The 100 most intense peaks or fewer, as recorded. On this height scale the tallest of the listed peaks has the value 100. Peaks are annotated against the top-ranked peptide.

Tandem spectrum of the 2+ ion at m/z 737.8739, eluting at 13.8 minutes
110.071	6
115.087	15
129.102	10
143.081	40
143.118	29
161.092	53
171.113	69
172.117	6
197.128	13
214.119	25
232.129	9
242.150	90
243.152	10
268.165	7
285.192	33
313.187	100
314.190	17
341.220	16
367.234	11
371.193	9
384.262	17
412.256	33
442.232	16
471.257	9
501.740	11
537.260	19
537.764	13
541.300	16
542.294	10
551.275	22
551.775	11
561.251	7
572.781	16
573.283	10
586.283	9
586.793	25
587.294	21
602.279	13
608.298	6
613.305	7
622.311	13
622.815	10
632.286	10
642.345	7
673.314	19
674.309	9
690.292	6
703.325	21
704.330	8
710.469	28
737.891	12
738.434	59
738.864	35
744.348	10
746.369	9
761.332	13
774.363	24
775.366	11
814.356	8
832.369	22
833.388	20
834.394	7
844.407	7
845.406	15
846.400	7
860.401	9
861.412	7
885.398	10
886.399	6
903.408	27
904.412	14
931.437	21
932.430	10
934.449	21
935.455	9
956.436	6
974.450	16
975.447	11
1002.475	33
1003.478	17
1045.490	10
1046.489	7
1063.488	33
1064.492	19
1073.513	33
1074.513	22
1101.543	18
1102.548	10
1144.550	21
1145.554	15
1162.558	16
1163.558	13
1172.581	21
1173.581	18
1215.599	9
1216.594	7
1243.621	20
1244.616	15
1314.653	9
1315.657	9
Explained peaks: 143.081 y2-H2O, 143.118 a2, 161.092 y2, 171.113 b2, 172.117 b2 iso1, 214.119 y3-H2O, 232.129 y3, 242.150 b3, 243.152 b3 iso1, 285.192 a4, 313.187 b4, 314.190 b4 iso1, 371.193 internal AAVE, 384.262 a5, 412.256 b5, 541.300 b6, 551.275 b11++, 551.775 b11++ iso1, 572.781 y12-H2O++, 573.283 y12-H2O++ iso1, 586.793 b12++, 587.294 b12++ iso1, 608.298 y13-H2O++, 613.305 b13-H2O++, 622.311 b13++, 622.815 b13++ iso1, 642.345 b7, 746.369 y8, 844.407 b9, 934.449 y10, 935.455 y10 iso1, 1063.488 y11, 1064.492 y11 iso1, 1101.543 b11, 1102.548 b11 iso1, 1144.550 y12-H2O, 1145.554 y12-H2O iso1, 1162.558 y12, 1163.558 y12 iso1, 1172.581 b12, 1173.581 b12 iso1, 1243.621 b13, 1244.616 b13 iso1, 1314.653 b14, 1315.657 b14 iso1
Proposed peptide: VAAAVETSDKEAAAAA (confidence 99%)
Modifications: none; Molecular formula: C61H103N17O25; Monoisotopic mass: 1473.7311 Da; Mass error: +1.5 ppm; Share of listed intensity explained: 55%; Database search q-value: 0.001; Source protein: Small ribosomal subunit protein bS20 (rpsT, B2UM23); Neutral mass: 1473.733 Da; Termini: one end was not made by the enzyme; Order not fixed by the main ion series: V1-A2, K10-E11

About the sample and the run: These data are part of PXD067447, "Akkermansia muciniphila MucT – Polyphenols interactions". This one is from Akkermansia muciniphila ATCC BAA-835. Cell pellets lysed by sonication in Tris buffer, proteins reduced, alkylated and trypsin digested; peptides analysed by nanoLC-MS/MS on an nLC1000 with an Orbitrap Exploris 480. Sample details: strain: MucT (ATCC BAA-835); material: cells; medium: basal medium; treatment: vehicle control; time: 12 h. The digestion used trypsin. The peptide ions were fragmented by HCD; the mass spectrometer was Orbitrap Exploris 480.